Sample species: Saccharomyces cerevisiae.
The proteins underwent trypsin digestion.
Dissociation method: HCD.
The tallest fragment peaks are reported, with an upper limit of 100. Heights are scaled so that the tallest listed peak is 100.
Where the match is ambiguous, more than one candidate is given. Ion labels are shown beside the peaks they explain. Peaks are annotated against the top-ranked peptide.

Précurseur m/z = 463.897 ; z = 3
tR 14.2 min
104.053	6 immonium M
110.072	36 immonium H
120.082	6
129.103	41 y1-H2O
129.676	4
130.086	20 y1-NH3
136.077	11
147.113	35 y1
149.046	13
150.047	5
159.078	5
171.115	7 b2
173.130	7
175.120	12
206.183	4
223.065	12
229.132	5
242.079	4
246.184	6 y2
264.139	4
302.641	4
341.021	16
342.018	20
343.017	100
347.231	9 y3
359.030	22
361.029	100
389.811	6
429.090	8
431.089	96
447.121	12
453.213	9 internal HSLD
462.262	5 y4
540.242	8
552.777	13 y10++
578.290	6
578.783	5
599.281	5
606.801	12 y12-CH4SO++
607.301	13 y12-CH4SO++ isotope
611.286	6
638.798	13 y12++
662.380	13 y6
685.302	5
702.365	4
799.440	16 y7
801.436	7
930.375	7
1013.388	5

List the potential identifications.
IGDSAM(+15.99)HSLDTVK, 99%

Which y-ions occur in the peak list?
y1, y2, y3, y4, y6, y7, y10 and y12.